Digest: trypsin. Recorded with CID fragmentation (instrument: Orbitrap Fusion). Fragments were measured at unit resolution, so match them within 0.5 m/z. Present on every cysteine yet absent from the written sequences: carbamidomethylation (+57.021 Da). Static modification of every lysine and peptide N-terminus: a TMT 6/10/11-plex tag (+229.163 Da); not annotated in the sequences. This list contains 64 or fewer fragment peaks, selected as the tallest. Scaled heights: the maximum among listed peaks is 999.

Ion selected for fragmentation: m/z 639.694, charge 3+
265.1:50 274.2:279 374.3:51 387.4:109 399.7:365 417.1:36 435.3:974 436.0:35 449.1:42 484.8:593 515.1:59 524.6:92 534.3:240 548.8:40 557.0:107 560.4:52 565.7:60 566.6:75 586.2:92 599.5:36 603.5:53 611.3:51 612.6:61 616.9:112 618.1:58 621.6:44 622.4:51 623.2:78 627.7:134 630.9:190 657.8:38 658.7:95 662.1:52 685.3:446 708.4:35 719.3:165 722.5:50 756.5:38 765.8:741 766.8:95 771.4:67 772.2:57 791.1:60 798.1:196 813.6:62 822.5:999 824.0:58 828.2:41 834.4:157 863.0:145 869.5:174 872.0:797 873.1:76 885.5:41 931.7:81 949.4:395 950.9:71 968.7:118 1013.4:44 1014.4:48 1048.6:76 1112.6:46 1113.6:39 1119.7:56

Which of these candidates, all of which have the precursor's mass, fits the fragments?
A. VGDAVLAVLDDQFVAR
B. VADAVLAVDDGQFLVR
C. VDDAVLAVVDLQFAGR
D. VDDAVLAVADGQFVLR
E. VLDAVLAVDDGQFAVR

B. Matched b and y ions: 1 for A, 18 for B, 0 for C, 5 for D and 2 for E.

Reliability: 99%
Fragment annotation:
y2: 274.2
y3: 387.4
b6²⁺: 399.7
b7²⁺: 435.3
b8²⁺: 484.8
y9²⁺: 524.6
y4: 534.3
y10²⁺: 560.4
b4: 586.2
y11²⁺: 616.9
b5: 685.3
y6: 719.3
b13²⁺: 765.8
b14²⁺: 822.5
y7: 834.4
b15-H2O²⁺: 863.0
b7: 869.5
b15²⁺: 872.0
y8: 949.4
y9: 1048.6